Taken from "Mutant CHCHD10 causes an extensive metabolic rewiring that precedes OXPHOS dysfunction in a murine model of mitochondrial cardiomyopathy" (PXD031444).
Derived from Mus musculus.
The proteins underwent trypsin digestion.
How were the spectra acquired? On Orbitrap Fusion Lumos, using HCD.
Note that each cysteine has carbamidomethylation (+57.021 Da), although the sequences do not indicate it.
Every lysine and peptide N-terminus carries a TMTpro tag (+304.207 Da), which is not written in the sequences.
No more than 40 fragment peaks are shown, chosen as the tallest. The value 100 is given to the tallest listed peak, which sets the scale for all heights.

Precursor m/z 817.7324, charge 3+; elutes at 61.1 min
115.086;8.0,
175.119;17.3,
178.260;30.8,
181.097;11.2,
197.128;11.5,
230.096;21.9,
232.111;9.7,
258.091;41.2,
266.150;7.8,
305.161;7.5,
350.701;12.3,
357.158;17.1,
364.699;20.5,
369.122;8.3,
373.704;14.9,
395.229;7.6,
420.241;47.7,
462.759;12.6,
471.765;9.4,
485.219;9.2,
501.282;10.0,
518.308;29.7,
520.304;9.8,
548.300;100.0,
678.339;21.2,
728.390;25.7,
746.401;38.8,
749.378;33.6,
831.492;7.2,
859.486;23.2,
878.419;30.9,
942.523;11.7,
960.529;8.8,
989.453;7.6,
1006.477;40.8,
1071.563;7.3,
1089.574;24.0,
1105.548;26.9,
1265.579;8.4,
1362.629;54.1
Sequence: DQPTLTEPCVQEACPVFR (fairly high, 90%)
Modifications: only the fixed ones
Monoisotopic mass: 2450.1895 Da
Intensity explained: 82%
Cleavages seen: 14 of 17
Protein match: Papilin (Papln, Q9EPX2)
Protein's organism: Mus musculus
Stretches of unproven order: P3-T4, P15-F17
What each peak is: 175.119 (y1), 197.128 (PV internal), 230.096 (PC-28 internal), 258.091 (PC internal), 305.161 (y2-17), 357.158 (PCV internal), 420.241 (b1), 485.219 (PCVQ internal), 501.282 (y4-17), 518.308 (y4), 520.304 (a2), 548.300 (b2), 678.339 (y5), 728.390 (b4-18), 746.401 (b4), 749.378 (y6), 831.492 (a5), 859.486 (b5), 878.419 (y7), 942.523 (b6-18), 960.529 (b6), 989.453 (y8-17), 1006.477 (y8), 1071.563 (b7-18), 1089.574 (b7), 1105.548 (y9), 1265.579 (y10), 1362.629 (y11)